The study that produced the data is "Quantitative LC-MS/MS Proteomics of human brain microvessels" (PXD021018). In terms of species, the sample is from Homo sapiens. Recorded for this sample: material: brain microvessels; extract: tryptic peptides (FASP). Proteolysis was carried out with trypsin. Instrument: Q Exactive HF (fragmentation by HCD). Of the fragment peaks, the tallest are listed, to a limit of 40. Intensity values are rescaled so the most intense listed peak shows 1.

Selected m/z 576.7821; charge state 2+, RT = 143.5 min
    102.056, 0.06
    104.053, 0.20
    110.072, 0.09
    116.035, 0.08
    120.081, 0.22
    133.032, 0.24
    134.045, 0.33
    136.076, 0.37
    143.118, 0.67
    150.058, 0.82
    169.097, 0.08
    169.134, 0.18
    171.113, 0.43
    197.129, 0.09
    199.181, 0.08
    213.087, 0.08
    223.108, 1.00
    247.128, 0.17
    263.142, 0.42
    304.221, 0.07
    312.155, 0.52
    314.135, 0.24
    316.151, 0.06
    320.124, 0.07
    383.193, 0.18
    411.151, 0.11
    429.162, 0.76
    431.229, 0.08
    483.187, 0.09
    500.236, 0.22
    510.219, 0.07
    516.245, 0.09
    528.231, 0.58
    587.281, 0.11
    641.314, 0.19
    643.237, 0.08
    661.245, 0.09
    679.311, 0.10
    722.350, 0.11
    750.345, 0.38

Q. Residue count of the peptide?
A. 11 amino acid residues.

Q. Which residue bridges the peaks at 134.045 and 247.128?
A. The residue mass of leucine or isoleucine (L/I) is 113.084, which matches the gap of 113.083.

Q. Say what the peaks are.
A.
116.035 y1-H2O
120.081 imm F
134.045 y1
136.076 imm Y
169.097 b2
247.128 y2
383.193 b4
587.281 b6
722.350 a7
750.345 b7

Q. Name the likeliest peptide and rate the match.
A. APVDFGYVGID (confident)

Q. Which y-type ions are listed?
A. y1 and y2.